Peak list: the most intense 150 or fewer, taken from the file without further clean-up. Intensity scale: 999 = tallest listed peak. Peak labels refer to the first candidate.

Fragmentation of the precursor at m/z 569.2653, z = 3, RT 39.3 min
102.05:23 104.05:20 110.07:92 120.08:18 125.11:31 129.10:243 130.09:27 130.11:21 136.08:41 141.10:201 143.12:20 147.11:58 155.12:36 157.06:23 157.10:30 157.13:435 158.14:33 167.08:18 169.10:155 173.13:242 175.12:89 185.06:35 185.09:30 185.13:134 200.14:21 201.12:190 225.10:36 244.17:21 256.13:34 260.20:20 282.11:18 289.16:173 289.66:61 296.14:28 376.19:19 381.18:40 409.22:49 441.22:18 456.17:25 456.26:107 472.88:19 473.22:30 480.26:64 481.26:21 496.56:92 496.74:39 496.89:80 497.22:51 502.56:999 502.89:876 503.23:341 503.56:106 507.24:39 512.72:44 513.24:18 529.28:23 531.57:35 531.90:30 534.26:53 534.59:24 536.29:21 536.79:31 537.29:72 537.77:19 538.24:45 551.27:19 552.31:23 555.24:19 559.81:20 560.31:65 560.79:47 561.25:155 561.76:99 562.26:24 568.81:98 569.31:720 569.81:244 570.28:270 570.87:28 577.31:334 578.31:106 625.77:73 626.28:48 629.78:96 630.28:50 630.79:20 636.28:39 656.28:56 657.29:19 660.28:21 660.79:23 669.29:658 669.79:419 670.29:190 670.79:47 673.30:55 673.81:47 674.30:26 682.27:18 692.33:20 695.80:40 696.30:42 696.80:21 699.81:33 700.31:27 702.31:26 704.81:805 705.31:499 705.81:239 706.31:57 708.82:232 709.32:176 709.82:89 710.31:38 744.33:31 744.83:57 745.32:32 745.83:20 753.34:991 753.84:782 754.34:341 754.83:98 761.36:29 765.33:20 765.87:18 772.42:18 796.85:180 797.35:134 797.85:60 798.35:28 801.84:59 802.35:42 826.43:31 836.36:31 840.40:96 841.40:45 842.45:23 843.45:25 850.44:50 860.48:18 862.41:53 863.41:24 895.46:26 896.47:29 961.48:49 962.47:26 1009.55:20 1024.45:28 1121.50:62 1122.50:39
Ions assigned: 175.12 -> y1 +R | 289.16 -> y2 +N | 376.19 -> y3 +S | 507.24 -> y4 +M | 636.28 -> y5 +E | 836.36 -> y7 +AE | 496.74 -> y8^2 +R | 1121.50 -> y9 +E | 561.25 -> y9^2 | 625.77 -> y10^2 +E | 669.29 -> y11^2 +S | 704.81 -> y12^2 +A | 753.34 -> y13^2 +P | 502.56 -> y13^3 | 796.85 -> y14^2 +S | 531.57 -> y14^3 | 201.12 -> b2 +LS | 695.80 -> y12-18^2 | 696.30 -> y12-17^2 | 744.33 -> y13-18^2 | 744.83 -> y13-17^2 | 173.13 -> a2 | 141.10 -> internal-PA-28 | 157.10 -> internal-SP-28 | 167.08 -> internal-SP-18 | 169.10 -> internal-PA | 185.09 -> internal-SP | 256.13 -> internal-SPA | 102.05 -> imm E | 104.05 -> imm M | 502.89 -> y13^3 M+1 | 503.23 -> y13^3 M+2 | 503.56 -> y13^3 M+3 | 531.90 -> y14^3 M+1 | 561.76 -> y9^2 M+1 | 562.26 -> y9^2 M+2 | 626.28 -> y10^2 M+1 | 669.79 -> y11^2 M+1 | 670.29 -> y11^2 M+2 | 670.79 -> y11^2 M+3 | 696.80 -> y12-17^2 M+1 | 705.31 -> y12^2 M+1 | 705.81 -> y12^2 M+2 | 706.31 -> y12^2 M+3 | 745.32 -> y13-17^2 M+1 | 745.83 -> y13-17^2 M+2 | 753.84 -> y13^2 M+1 | 754.34 -> y13^2 M+2 | 754.83 -> y13^2 M+3 | 797.35 -> y14^2 M+1 | 797.85 -> y14^2 M+2 | 798.35 -> y14^2 M+3 | 1122.50 -> y9 M+1
Shortlist:
1. LSPASEERAEEMSNR (99%)
Calculated mass: 1704.7737 Da
Precursor mass error: +0.2 ppm
Explained intensity: 62%
Bonds covered: 13 of 14
Species: Bacteroides intestinalis
Measured neutral mass: 1704.774 Da
Residues whose order the peaks leave open: A9-E10

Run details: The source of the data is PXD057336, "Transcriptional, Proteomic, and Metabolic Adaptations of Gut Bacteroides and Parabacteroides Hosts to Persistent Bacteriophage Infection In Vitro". Proteins were digested with trypsin. Setup: Orbitrap Exploris 480, HCD.